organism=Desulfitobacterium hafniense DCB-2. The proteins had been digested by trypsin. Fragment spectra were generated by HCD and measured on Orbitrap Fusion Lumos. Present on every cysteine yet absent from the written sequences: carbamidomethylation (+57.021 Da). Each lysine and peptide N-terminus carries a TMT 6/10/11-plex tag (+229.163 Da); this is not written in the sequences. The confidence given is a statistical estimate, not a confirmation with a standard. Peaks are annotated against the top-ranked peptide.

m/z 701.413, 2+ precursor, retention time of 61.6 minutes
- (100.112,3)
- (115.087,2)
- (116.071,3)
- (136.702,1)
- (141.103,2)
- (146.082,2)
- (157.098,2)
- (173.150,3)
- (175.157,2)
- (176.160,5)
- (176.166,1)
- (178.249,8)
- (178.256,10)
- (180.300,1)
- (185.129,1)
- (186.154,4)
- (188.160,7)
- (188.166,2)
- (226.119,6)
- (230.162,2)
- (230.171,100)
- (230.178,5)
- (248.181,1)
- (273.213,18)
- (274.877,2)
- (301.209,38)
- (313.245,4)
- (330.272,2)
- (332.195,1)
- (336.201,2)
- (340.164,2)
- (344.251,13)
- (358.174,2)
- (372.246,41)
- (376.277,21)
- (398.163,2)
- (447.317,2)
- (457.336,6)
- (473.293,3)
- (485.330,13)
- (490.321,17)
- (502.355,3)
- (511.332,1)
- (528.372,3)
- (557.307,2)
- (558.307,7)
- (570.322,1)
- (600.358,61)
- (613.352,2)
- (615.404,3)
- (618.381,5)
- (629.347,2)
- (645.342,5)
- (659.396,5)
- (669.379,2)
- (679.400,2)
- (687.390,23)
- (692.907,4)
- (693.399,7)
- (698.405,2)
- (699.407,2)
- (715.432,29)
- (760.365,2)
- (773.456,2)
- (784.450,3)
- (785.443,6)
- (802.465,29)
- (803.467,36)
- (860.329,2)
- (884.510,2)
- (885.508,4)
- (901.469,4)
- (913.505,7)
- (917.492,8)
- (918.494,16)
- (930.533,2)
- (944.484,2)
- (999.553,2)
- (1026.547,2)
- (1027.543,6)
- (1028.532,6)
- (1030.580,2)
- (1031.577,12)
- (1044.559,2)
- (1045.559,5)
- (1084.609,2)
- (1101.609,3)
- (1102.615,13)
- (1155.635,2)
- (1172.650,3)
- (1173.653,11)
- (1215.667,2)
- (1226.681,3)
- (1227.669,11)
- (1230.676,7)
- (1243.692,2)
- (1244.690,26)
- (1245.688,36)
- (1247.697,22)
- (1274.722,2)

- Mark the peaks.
  185.129 [int. AL] | 226.119 [int. PQ] | 230.171 [intact tag] | 273.213 [a1] | 301.209 [b1] | 340.164 [int. PQN] | 344.251 [a2] | 372.246 [b2] | 376.277 [y1] | 457.336 [a3] | 473.293 [y2-NH3] | 485.330 [b3] | 490.321 [y2] | 600.358 [b4] | 618.381 [y3] | 659.396 [a5] | 669.379 [b5-H2O] | 687.390 [b5] | 698.405 [y4-NH3] | 715.432 [y4] | 784.450 [b6] | 785.443 [y5-NH3] | 802.465 [y5] | 917.492 [y6] | 1026.547 [b8] | 1030.580 [y7] | 1101.609 [y8]

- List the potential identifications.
  AALDSPQNK, confident

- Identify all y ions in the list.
  y1, y2, y3, y4, y5, y6, y7 and y8.

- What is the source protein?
  Helix-turn-helix domain protein (Dhaf_4801, B8FZ44), residues 80 to 88.

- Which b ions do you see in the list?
  b1, b2, b3, b4, b5, b6 and b8.

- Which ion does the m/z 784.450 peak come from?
  Assignment for m/z 784.450: b6, i.e. the first 6 residues (AALDSP), charge 1+.